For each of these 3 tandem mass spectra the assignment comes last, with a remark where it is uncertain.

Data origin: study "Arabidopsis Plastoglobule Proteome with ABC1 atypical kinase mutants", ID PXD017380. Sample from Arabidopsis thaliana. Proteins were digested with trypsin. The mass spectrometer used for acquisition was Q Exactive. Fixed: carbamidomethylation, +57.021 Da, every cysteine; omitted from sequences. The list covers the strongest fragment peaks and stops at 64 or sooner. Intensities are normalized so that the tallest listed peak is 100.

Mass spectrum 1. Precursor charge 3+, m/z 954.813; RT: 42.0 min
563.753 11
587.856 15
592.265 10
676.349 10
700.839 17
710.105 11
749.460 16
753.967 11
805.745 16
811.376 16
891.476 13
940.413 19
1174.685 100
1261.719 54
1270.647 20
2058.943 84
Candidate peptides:
- APNGDAWVEANGQQYSPSQIGAFILTK | 60%
- other | 40%
Assigned peaks:
m/z 587.856: y11++
m/z 749.460: y7
m/z 811.376: b8
m/z 940.413: b9
m/z 1174.685: y11
m/z 1261.719: y12

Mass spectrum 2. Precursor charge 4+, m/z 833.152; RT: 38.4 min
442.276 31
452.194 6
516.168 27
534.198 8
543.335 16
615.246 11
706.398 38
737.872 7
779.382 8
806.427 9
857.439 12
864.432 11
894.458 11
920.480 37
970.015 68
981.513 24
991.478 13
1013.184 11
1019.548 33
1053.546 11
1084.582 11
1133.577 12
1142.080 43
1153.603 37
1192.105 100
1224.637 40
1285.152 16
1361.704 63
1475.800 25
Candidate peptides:
- EM(ox)QEVEGQTDEVVLDHLHATAFQYTPLGR | 90%
Mods: oxidation on M2
Backbone bonds with an ion: 12 of 28
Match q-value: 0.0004
Assigned peaks:
m/z 442.276: y4
m/z 516.168: b4-H2O
m/z 543.335: y5
m/z 615.246: b5-H2O
m/z 706.398: y6
m/z 806.427: y14++
m/z 920.480: y16++
m/z 970.015: y17++
m/z 981.513: y8
m/z 1019.548: y18++
m/z 1153.603: y10
m/z 1192.105: y21++
m/z 1224.637: y11
m/z 1361.704: y12

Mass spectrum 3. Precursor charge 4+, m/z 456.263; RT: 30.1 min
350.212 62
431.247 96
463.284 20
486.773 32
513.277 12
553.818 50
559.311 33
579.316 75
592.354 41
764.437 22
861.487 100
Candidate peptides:
- LHVIELGAQPGKPSFTK | 90%
Mods: none
Backbone bonds with an ion: 6 of 16
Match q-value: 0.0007
Assigned peaks:
m/z 350.212: b3
m/z 431.247: y8++
m/z 559.311: y11++
m/z 579.316: y5
m/z 592.354: b5
m/z 764.437: y7
m/z 861.487: y8